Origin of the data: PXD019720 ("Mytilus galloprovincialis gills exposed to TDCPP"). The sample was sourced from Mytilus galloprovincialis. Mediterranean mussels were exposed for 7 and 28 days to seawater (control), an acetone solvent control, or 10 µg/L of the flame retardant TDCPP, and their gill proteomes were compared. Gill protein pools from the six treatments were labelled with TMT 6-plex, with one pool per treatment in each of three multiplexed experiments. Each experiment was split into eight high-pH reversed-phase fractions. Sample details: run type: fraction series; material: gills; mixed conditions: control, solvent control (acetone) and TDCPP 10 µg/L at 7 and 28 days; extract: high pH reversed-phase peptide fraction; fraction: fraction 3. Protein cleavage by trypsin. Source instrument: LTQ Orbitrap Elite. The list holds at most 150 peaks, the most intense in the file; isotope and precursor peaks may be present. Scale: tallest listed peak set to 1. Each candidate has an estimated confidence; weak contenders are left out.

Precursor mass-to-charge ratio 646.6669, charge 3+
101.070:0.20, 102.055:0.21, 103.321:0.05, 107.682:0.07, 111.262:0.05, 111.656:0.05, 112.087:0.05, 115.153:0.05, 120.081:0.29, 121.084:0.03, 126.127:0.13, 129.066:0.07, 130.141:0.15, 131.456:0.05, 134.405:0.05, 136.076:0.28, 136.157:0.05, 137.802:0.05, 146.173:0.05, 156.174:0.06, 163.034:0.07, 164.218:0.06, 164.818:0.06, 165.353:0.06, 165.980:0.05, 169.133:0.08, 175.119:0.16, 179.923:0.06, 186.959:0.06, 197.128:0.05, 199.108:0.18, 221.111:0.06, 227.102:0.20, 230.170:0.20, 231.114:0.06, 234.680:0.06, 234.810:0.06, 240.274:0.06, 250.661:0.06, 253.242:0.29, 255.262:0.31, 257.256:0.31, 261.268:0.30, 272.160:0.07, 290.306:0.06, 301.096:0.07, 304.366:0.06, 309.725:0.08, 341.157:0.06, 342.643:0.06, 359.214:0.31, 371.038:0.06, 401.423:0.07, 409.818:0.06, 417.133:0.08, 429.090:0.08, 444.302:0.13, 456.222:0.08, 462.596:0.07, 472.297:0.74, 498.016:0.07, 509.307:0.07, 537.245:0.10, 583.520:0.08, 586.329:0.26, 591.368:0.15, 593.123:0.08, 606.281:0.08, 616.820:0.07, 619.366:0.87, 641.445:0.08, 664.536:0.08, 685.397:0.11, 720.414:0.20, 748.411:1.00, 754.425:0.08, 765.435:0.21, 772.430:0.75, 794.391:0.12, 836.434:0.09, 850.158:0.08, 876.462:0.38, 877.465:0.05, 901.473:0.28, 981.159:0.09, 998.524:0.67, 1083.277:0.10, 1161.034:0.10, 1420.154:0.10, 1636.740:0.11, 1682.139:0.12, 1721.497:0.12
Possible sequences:
1) (+229.16)-EIFEQPESVINTM(+15.99)R (99%)
Calculated monoisotopic mass: 1936.9767 Da; Mass error: +1.1 ppm; Cleavages seen: 8 of 13; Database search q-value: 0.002; Protein match: glutamine--fructose-6-phosphate transaminase (isomerizing) (MGAL_10B021185, A0A8B6EZL0); Species: Mytilus galloprovincialis; Observed mass: 1936.979 Da; Stretches of unproven order: P6-E7, S8-I10, N11-M13
Annotation: 101.07 is immonium Q, 102.06 is immonium E, 112.09 is immonium R-NH3, 120.08 is immonium F, 121.08 is immonium F M+1, 126.13 is reporter ion, 130.14 is reporter ion, 175.12 is y1, 230.17 is cleaved tag, 359.21 is b1, 444.30 is a2, 472.30 is b2, 537.25 is y4, 586.33 is y5-CH4SO, 591.37 is a3, 619.37 is b3, 685.40 is y6-CH4SO, 720.41 is a4, 748.41 is b4, 772.43 is y7-CH4SO, 836.43 is y7, 876.46 is b5, 877.47 is b5 M+1, 901.47 is y8-CH4SO, 998.52 is y9-CH4SO